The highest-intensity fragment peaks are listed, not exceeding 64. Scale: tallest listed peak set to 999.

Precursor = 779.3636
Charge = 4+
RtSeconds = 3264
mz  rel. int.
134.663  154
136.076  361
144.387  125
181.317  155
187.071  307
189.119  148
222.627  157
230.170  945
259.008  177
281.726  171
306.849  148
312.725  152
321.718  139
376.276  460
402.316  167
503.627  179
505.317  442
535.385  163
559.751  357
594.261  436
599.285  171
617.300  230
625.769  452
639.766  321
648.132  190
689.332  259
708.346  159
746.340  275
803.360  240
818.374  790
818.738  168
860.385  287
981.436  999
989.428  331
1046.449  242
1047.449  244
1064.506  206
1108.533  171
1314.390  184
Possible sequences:
* (tmt)-EEEEGGEGEEEDTK(tmt)ESEEEEK(tmt) (confidence 0.90)
Modified residues: a TMT 6/10/11-plex tag on the N-terminus, a TMT 6/10/11-plex tag on K14 and a TMT 6/10/11-plex tag on K21 | Calculated mass: 3113.4140 Da | Error: +3.6 ppm | Share of listed intensity explained: 36% | Backbone bonds with an ion: 9 of 20 | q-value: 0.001 | Protein match: Neurofilament light polypeptide (Nefl, P08551) | Position in protein: 508-528 | Protein's organism: Mus musculus | Observed mass: 3113.425 Da | Residues whose order the peaks leave open: E1-E3, E9-K14, E15-E19
Ion assignments:
m/z 376.28: y1
m/z 505.32: y2
m/z 1108.53: y7
m/z 617.30: b3
m/z 746.34: b4
m/z 803.36: b5
m/z 860.39: b6
m/z 989.43: b7
m/z 1046.45: b8
m/z 599.29: b3-H2O
m/z 230.17: cleaved tag
m/z 1047.45: b8 iso1

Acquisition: The biological material was derived from Mus musculus. Sample conditions: material: spinal cord, Triton X-100 insoluble fraction; extract: 0.5% Triton X-100 insoluble fraction. Cleavage enzyme: trypsin. The instrument was Orbitrap Fusion Lumos.